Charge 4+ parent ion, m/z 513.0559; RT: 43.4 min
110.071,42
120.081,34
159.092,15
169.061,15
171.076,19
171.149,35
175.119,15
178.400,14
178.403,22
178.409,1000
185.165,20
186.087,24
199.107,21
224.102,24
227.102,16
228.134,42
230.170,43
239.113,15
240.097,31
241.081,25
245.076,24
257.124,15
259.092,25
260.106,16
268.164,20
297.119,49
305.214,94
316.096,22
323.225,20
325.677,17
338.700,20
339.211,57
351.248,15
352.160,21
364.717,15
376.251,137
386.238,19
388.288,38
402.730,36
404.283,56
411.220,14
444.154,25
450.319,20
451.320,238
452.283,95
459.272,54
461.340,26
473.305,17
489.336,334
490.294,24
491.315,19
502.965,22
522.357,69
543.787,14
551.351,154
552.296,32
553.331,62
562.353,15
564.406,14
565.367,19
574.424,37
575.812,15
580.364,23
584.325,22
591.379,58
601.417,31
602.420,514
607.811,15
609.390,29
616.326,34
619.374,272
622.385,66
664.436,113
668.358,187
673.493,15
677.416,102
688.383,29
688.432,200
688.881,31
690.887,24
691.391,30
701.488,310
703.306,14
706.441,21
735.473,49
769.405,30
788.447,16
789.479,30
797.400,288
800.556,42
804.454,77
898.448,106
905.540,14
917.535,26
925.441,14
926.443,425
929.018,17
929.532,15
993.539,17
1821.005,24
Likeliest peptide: unidentified
Neutral mass: 2048.194 Da

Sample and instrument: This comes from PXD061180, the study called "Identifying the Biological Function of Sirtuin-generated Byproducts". The material is from Homo sapiens. Experimental condition: strain: HCT116; material: cell lysate; extract: soluble fraction after 48-58 °C heat gradient; multiplexed treatments: water control, O-acetyl-ADP-ribose, ADP-ribose, nicotinamide, NAD, AMP (1 mM each). Enzyme used for proteolysis: trypsin. For these measurements the instrument was Orbitrap Fusion Lumos and fragmentation was done by HCD.